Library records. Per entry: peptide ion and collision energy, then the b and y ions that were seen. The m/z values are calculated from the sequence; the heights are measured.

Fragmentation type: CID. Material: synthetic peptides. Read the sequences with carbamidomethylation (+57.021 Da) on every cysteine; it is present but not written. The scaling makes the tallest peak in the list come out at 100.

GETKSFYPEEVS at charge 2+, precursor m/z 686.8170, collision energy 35
205.118 1 y2
288.119 1 b3
334.161 1 y3
407.193 1 b7^2
416.214 2 b4
463.203 1 y4
503.246 1 b5
520.240 1 b9^2
543.261 1 y9^2
560.256 75 y5
584.761 38 b10^2
593.785 5 y10^2
634.296 98 b11^2
650.314 18 b6
658.306 2 y11^2
723.320 19 y6
813.378 100 b7
870.388 2 y7
910.430 2 b8
957.420 3 y8
1039.473 4 b9
1085.515 1 y9
1168.516 22 b10
1186.563 1 y10
1267.584 1 b11

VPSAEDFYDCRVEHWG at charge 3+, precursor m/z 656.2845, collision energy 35
197.128 5 b2
200.092 1 y3^2
262.119 8 y2
284.160 3 b3
314.148 1 y5^2
355.198 3 b4
392.198 1 y6^2
399.178 6 y3
472.214 42 y7^2
484.240 5 b5
528.220 4 y4
529.727 8 y8^2
599.267 16 b6
611.259 12 y9^2
627.289 18 y5
670.782 4 b11^2
684.793 21 y10^2
720.317 3 b12^2
742.307 17 y11^2
746.336 12 b7
783.390 2 y6
784.838 3 b13^2
806.828 25 y12^2
842.346 14 y13^2
853.367 55 b14^2
885.862 100 y14^2
909.399 2 b8
934.389 35 y15^2
943.420 5 y7
946.407 1 b15^2
1024.426 14 b9
1058.447 4 y8
1184.456 1 b10
1221.511 1 y9
1340.558 1 b11
1368.579 1 y10
1439.626 1 b12
1568.669 1 b13

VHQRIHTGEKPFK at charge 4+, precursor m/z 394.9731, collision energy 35
119.071 1 b2^2
147.113 8 y1
147.594 8 y2^2
173.781 1 y4^3
183.100 1 b3^2
196.121 9 y3^2
212.131 1 b5^3
237.135 30 b2
260.168 5 y4^2
261.151 3 b4^2
269.485 1 y7^3
291.500 1 b7^3
294.181 7 y2
310.507 1 b8^3
315.171 4 y8^3
317.693 5 b5^2
324.689 4 y5^2
353.200 6 y6^2
353.521 6 b9^3
365.193 10 b3
386.222 100 b6^2
391.234 1 y3
403.724 4 y7^2
428.570 4 b11^3
436.746 11 b7^2
447.586 62 y11^3
465.257 7 b8^2
472.253 8 y8^2
477.593 25 b12^3
493.272 60 y12^3
519.329 11 y4
521.294 13 b4
528.795 7 y9^2
529.778 27 b9^2
593.826 10 b10^2
606.846 5 y10^2
634.378 3 b5
642.352 1 b11^2
648.372 2 y5
670.875 2 y11^2
705.393 1 y6
771.437 1 b6
806.441 1 y7
1058.549 1 b9

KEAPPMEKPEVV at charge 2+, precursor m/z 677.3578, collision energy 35
217.155 2 y2
258.145 8 b2
327.668 3 b6^2
329.182 37 b3
346.197 1 y3
392.189 3 b7^2
416.218 1 y7^2
426.235 4 b4
443.250 27 y4
456.236 4 b8^2
464.744 4 y8^2
513.270 46 y9^2
523.287 2 b5
548.789 5 y10^2
569.284 32 b10^2
571.345 21 y5
613.310 11 y11^2
618.818 74 b11^2
654.328 47 b6
700.388 1 y6
783.371 31 b7
831.428 2 y7
911.466 52 b8
928.481 16 y8
1008.518 2 b9
1025.534 100 y9
1096.571 35 y10
1137.561 5 b10
1225.613 20 y11
1236.629 1 b11

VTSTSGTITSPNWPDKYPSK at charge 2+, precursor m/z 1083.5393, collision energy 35
331.198 21 y3
389.203 2 b4
476.235 5 b5
494.261 17 y4
616.309 6 y10^2
622.356 33 y5
634.304 1 b7
710.349 1 y12^2
737.383 3 y6
747.388 8 b8
817.415 7 y14^2
834.436 74 y7
836.912 3 b16^2
845.925 6 y15^2
848.436 6 b9
889.441 11 y16^2
918.444 7 b17^2
935.468 6 b10
939.965 11 y17^2
966.971 4 b18^2
983.481 25 y18^2
1010.487 4 b19^2
1020.515 58 y8
1032.521 2 b11
1034.005 7 y19^2
1134.558 6 y9
1146.564 3 b12
1231.611 100 y10
1318.643 63 y11
1332.643 21 b13
1419.690 82 y12
1429.696 1 b14
1532.774 21 y13
1544.723 13 b15
1633.822 6 y14
1672.818 6 b16
1690.844 7 y15
1777.875 6 y16
1835.881 39 b17
1965.955 2 y18

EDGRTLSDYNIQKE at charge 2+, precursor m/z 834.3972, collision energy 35
245.077 1 b2
276.155 6 y2
302.098 1 b3
380.185 1 b7^2
404.214 4 y3
455.219 1 y7^2
458.199 2 b4
517.298 3 y4
519.230 2 b9^2
555.277 1 y9^2
559.247 2 b5
576.252 4 b10^2
631.341 7 y5
632.794 5 b11^2
672.331 5 b6
683.852 1 y11^2
696.823 2 b12^2
712.362 100 y12^2
759.363 5 b7
760.871 6 b13^2
769.876 17 y13^2
794.404 40 y6
874.390 41 b8
909.431 3 y7
996.463 4 y8
1037.453 10 b9
1109.547 1 y9
1151.496 16 b10
1210.595 2 y10
1264.580 33 b11
1366.696 1 y11
1392.639 34 b12
1423.718 1 y12
1520.734 1 b13
1538.745 1 y13

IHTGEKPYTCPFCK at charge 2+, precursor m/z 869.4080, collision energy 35
251.150 11 b2
307.143 9 y2
352.198 13 b3
382.208 10 b7^2
409.219 13 b4
454.212 8 y3
463.740 3 b8^2
488.207 5 y7^2
514.264 5 b9^2
536.733 2 y8^2
538.262 17 b5
551.265 31 y4
594.279 6 b10^2
600.781 8 y9^2
665.302 18 y10^2
666.357 26 b6
693.813 3 y11^2
711.295 21 y5
716.340 12 b12^2
744.336 67 y12^2
763.410 22 b7
812.343 24 y6
812.866 24 y13^2
926.473 13 b8
975.406 2 y7
1072.459 100 y8
1187.551 20 b10
1200.554 29 y9
1284.604 3 b11
1329.597 6 y10
1386.618 33 y11
1431.673 6 b12
1487.666 41 y12

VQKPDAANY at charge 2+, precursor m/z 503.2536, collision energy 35
182.081 24 y1
227.145 1 b4^2
228.134 54 b2
284.658 2 b5^2
296.124 21 y2
320.177 1 b6^2
356.229 12 b3
367.161 7 y3
389.690 1 y7^2
412.717 75 b8^2
438.198 7 y4
453.282 12 b4
453.719 12 y8^2
553.225 1 y5
568.309 9 b5
639.346 9 b6
650.278 57 y6
710.383 35 b7
778.373 100 y7
824.426 30 b8
906.432 6 y8

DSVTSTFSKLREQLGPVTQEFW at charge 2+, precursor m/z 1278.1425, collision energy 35
352.166 1 y2
403.182 3 b4
481.208 2 y3
490.214 2 b5
591.262 7 b6
609.267 4 y4
676.346 1 b12^2
710.314 11 y5
738.330 3 b7
740.376 1 b13^2
796.918 1 b14^2
809.383 1 y6
825.362 5 b8
825.428 5 b15^2
865.965 6 y14^2
906.436 24 y7
909.481 12 y15^2
923.489 12 b17^2
953.457 6 b9
963.457 43 y8
974.013 5 b18^2
983.015 10 y16^2
1033.539 10 y17^2
1038.042 25 b19^2
1066.542 23 b10
1076.541 25 y9
1102.563 46 b20^2
1127.579 19 y19^2
1176.098 55 b21^2
1177.113 29 y20^2
1204.600 11 y10
1222.643 34 b11
1333.642 6 y11
1351.685 30 b12
1479.744 48 b13
1489.743 49 y12
1592.828 100 b14
1602.828 36 y13
1649.849 53 b15
1730.922 14 y14
1746.902 2 b16
1817.954 24 y15
1845.970 35 b17
1947.018 6 b18
1965.023 6 y16

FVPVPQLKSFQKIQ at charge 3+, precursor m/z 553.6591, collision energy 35
247.144 7 b2
260.160 1 y2
332.195 1 y5^2
344.197 1 b3
388.255 1 y3
439.758 1 y7^2
443.265 1 b4
496.300 1 y8^2
498.797 1 b9^2
516.314 1 y4
540.318 1 b5
608.856 4 y10^2
636.361 1 b11^2
658.390 1 y11^2
663.382 1 y5
668.377 1 b6
700.408 1 b12^2
706.917 100 y12^2
750.414 1 y6
756.451 1 y13^2
756.951 1 b13^2
781.461 1 b7
878.509 1 y7
909.556 1 b8
996.588 1 b9
1216.705 1 y10

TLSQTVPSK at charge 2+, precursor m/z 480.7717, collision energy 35
147.113 1 y1
215.139 30 b2
234.145 1 y2
266.160 1 y5^2
302.171 3 b3
330.190 1 y6^2
331.198 49 y3
373.706 12 y7^2
430.230 16 b4
430.248 16 y8^2
430.266 16 y4
531.277 15 b5
531.314 15 y5
630.346 15 b6
659.372 8 y6
727.398 1 b7
746.404 100 y7
814.430 1 b8
859.488 1 y8